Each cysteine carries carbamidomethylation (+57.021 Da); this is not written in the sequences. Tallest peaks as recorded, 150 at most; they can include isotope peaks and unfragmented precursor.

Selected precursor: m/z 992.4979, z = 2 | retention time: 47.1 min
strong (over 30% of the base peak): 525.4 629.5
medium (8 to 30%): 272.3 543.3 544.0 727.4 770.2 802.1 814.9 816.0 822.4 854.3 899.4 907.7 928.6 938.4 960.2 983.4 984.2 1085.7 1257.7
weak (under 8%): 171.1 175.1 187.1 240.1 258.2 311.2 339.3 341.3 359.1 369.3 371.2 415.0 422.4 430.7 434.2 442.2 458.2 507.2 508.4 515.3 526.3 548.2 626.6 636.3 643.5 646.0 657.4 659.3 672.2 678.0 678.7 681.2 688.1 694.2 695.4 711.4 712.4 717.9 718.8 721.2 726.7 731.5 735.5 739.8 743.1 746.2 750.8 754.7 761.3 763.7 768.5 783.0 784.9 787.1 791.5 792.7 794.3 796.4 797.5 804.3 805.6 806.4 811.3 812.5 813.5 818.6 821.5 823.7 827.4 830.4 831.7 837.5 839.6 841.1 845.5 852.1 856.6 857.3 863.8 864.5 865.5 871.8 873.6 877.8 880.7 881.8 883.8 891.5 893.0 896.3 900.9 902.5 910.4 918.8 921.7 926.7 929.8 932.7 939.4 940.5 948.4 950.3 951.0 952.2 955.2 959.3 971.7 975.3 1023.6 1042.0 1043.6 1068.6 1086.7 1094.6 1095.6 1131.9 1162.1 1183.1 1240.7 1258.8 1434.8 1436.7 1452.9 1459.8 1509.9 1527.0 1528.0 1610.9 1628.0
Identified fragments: y1 = 175.1 | y2 = 272.3 | y4 = 525.4 | y6 = 711.4 | y7 = 839.6 | y8 = 938.4 | y9 = 1085.7 | y9 2+ = 543.3 | y11 = 1257.7 | y11 2+ = 629.5 | y15 2+ = 814.9 | y17 2+ = 907.7 | b2 = 171.1 | b3 = 258.2 | b5 = 458.2 | b6 = 515.3 | b8 = 727.4 | b10 = 899.4 | b15 = 1459.8 | y7-H2O = 821.5 | y7-NH3 = 822.4 | b3-H2O = 240.1 | b4-H2O = 339.3 | prec-H2O 2+ = 983.4 | y4 M+1 = 526.3 | y9 M+1 = 1086.7 | y11 M+1 = 1258.8
Candidate sequences:
* AVSVTGPN[Deamidated]GDFVQGEPRPR (secure, 99%)
PTMs: deamidation on N8
Elemental formula: C85H134N26O29
Monoisotopic mass: 1982.9810 Da
Intensity explained: 38%
Cleavages seen: 13 of 18
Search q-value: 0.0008
From protein: Cold-shock DNA-binding domain-containing protein (TGME49_320600, S8GSM3)
Protein positions: 147-165
Taxon: Toxoplasma gondii
Observed mass: 1982.981 Da

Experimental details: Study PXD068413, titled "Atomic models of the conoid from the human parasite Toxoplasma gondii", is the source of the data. The sample was taken from Toxoplasma gondii. Isolated conoid preparation run on 12% Bis-Tris SDS-PAGE, lanes cut into three sections and pooled, in-gel trypsin digestion; 2 h gradient on C18 CSH nanocolumn, Orbitrap Eclipse OT-IT-HCD. Protein cleavage by trypsin. Run on Orbitrap Eclipse. Fragments were measured at unit resolution, so match them within 0.5 m/z.